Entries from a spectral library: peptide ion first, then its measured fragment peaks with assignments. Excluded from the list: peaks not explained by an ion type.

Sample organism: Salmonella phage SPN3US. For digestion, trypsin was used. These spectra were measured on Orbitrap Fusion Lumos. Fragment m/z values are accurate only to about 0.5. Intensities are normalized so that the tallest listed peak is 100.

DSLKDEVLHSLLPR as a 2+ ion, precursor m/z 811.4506
1178.5(100) y10|722.4(99) y6|835.4(83) y7
585.3(72) y5|272.2(55) y2|654.0(51) y11²⁺
1063.5(49) y9|934.5(48) y8|802.5(34) precursor-H2O²⁺
559.2(29) b5|385.2(26) y3|175.1(25) y1
753.8(24) y13²⁺|688.3(21) b6|710.4(20) y12²⁺
298.1(19) b3-H2O|255.1(18) y2-NH3|498.3(16) y4
203.1(16) b2|1306.6(15) y11|541.2(15) b5-H2O
1037.4(13) b9|444.3(13) b4|787.4(12) b7
1179.5(12) y10 M+1|589.9(10) y10²⁺|900.4(10) b8
836.4(9) y7 M+1|586.3(9) y5 M+1|723.5(8) y6 M+1
532.3(8) y9²⁺|185.1(8) b2-H2O|645.0(8) y11-H2O²⁺
744.9(7) y13-H2O²⁺|1045.5(7) y9-H2O|670.3(7) b6-H2O
110.2(7) imm H
Conf.: 99%

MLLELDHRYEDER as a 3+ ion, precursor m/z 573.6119
304.2(100) y2|217.2(90) a2|715.4(89) b6
503.0(88) y7²⁺|681.6(35) y10²⁺|794.7(35) y12²⁺
245.1(30) b2|175.1(27) y1|737.8(26) y11²⁺
104.1(19) imm M|729.1(12) y11-H2O²⁺|358.2(11) b3 or b6²⁺
1171.5(10) b9|616.7(10) y9²⁺|586.3(7) b9²⁺
330.3(6) a3|711.2(6) y5|419.2(6) y3
286.2(6) y2-H2O|110.1(6) imm H|136.2(5) imm Y
560.4(5) y8²⁺
Conf.: 99%

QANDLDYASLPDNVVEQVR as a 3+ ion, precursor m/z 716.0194
1055.4(100) y9|1056.5(78) y9 M+1|630.3(68) y5
136.0(50) imm Y|528.3(39) y9²⁺|657.2(34) b6
843.4(33) y7|531.2(28) y4|175.1(28) y1
631.2(26) y5 M+1|958.5(26) y8|664.3(25) y12²⁺
844.4(23) y7 M+1|429.2(20) b4|820.3(19) b7
639.2(18) b6-H2O
Conf.: 99%